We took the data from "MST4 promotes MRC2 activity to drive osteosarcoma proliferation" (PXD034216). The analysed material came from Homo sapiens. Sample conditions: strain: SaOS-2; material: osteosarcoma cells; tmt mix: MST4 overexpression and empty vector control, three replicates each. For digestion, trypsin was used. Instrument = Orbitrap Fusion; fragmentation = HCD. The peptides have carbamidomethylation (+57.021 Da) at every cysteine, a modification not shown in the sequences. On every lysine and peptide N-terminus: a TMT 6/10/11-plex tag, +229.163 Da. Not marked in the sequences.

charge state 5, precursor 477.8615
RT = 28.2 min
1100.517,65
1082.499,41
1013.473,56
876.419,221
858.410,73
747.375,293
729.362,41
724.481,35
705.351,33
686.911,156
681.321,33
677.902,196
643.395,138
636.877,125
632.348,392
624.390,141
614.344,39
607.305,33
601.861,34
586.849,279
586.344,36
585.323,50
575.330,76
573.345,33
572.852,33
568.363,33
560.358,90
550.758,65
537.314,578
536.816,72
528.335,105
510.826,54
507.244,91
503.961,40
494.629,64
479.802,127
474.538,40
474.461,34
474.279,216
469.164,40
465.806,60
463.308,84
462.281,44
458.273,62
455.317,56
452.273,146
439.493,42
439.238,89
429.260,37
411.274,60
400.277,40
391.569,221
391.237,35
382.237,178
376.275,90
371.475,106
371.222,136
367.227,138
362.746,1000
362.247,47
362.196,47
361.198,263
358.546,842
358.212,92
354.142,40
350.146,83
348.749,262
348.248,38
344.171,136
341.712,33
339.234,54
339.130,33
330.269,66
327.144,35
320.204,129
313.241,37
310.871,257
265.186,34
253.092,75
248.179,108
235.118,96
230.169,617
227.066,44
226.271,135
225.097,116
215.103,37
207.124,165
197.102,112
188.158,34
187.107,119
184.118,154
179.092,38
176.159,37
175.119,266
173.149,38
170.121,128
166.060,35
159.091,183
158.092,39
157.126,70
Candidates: {"HKPHDVISHEDGTLWR": "99%"}
Molecular formula: C101[13C]8H167N29[15N]2O29
Calculated mass: 2384.2755 Da
Precursor error: -1.8 ppm
Protein match: Nucleoporin NUP188 (NUP188, Q5SRE5)
Location: 480-495
Taxon: Homo sapiens
Identified fragments:
175.119: y1 +R
361.198: y2 +W
474.279: y3 +L
575.330: y4 +T
632.348: y5 +G
747.375: y6 +D
876.419: y7 +E
1013.473: y8 +H
507.244: y8^2
1100.517: y9 +S
550.758: y9^2
607.305: y10^2 +I
367.227: b1 +H
184.118: b1^2
724.481: b2 +K
362.746: b2^2
411.274: b3^2 +P
479.802: b4^2 +H
320.204: b4^3
537.314: b5^2 +D
358.546: b5^3
586.849: b6^2 +V
391.569: b6^3
643.395: b7^2 +I
429.260: b7^3
686.911: b8^2 +S
458.273: b8^3
503.961: b9^3 +H
585.323: b11^3 +ED
158.092: y1-17
344.171: y2-17
614.344: y5-18
729.362: y6-18
858.410: y7-18
1082.499: y9-18
705.351: y12-18^2
677.902: b8-18^2
339.234: a1
474.461: prec-17^5
187.107: int DV-28
197.102: int SH-28
207.124: int PH-28
215.103: int DV
225.097: int SH
235.118: int PH
253.092: int HD
350.146: int PHD
354.142: int SHE
455.317: int KP
469.164: int SHED
159.091: imm(W)
230.169: tag ion